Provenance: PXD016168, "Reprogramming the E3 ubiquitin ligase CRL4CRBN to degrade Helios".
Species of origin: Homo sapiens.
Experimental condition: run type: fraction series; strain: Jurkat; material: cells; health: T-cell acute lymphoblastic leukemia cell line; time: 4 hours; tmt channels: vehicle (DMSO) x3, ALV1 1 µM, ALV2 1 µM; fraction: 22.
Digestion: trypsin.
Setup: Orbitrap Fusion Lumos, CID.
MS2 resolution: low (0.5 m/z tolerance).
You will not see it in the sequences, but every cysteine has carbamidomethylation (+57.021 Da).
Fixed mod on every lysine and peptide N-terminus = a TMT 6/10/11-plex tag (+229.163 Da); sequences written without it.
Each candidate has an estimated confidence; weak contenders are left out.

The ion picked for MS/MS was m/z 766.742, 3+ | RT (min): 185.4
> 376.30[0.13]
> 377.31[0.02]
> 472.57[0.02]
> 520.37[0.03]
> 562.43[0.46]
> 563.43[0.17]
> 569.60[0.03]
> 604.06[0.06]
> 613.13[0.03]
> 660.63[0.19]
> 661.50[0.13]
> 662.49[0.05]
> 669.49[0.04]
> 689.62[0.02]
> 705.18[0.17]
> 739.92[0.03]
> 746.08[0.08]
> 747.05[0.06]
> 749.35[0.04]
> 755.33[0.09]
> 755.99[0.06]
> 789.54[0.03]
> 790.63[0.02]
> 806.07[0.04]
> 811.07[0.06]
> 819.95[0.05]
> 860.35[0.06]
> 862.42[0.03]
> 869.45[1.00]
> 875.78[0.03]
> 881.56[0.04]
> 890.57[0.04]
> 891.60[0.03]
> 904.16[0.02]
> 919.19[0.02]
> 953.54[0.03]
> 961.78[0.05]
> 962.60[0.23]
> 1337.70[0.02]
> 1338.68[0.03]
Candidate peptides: {"EPLM[+15.9949]EEYSIATQVWK": 0.99}
Backbone bonds with an ion: 6 of 14
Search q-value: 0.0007
From protein: AMP deaminase 2 (AMPD2, Q01433)
Residues: 720-734
Observed mass: 2297.204 Da
Identified fragments:
- y2, 562.43
- b9-H2O++, 660.63
- b10++, 705.18
- y2 iso1, 563.43
- y1, 376.30
- y3, 661.50
- b11++, 755.33
- y3 iso1, 662.49
- y5, 890.57
- b9++, 669.49
- y4, 789.54
- y1 iso1, 377.31
- b9, 1337.70